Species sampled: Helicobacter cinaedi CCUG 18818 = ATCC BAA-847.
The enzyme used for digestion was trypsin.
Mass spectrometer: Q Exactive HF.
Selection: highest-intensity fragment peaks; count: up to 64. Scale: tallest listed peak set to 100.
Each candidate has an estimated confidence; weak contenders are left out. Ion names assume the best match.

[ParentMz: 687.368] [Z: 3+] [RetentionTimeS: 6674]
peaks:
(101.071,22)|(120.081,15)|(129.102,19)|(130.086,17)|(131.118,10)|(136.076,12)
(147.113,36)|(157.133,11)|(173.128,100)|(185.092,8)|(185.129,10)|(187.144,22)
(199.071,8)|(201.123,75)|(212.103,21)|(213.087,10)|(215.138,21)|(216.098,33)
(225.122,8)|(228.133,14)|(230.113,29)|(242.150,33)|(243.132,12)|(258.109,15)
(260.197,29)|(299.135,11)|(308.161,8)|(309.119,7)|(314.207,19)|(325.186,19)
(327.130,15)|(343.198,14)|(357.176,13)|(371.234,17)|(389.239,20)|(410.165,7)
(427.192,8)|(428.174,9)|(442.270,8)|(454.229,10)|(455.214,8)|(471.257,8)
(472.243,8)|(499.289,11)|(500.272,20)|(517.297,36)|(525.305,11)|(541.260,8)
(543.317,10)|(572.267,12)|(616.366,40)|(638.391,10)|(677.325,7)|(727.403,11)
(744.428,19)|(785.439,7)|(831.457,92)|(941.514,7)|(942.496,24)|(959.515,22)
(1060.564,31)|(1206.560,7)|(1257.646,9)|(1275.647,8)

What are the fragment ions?
y1 +K = 147.11 | y2 +I = 260.20 | y3 +E = 389.24 | y4 +Q = 517.30 | y5 +V = 616.37 | y6 +Q = 744.43 | y7 +S = 831.46 | y8 +Q = 959.52 | y9 +T = 1060.56 | y11 +SQ = 1275.65 | b2 +SL = 201.12 | b3 +I = 314.21 | b4 +Q = 442.27 | b5 +T = 543.32 | b7 +LE = 785.44 | y1-18 = 129.10 | y1-17 = 130.09 | y4-18 = 499.29 | y4-17 = 500.27 | y6-17 = 727.40 | y8-17 = 942.50 | y8-18(2+) = 471.26 | y11-18 = 1257.65 | b5-18 = 525.31 | b6-18 = 638.39 | a2 = 173.13 | internal TL-28 = 187.14 | internal QT-18 = 212.10 | internal TL = 215.14 | internal SQ = 216.10 | internal LE-18 = 225.12 | internal QV = 228.13 | internal QT = 230.11 | internal IQ = 242.15 | internal LE = 243.13 | internal QE = 258.11 | internal IQT-18 = 325.19 | internal IQT = 343.20 | internal VQE = 357.18 | internal QTLE = 472.24 | imm Q = 101.07

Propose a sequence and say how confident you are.
SLIQTLESQTQSQVQEIK
Estimated probability: 0.99

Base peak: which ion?
The peak at m/z 173.128 is the ion a2, which here means the first 2 residues (SL), charge 1+, minus CO.

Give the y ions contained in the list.
y1, y2, y3, y4, y5, y6, y7, y8, y9 and y11.

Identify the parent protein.
Zinc ribbon domain protein (HCBAA847_0271, A0AAI8ML17), residues 137 to 154.

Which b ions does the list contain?
b2, b3, b4, b5 and b7.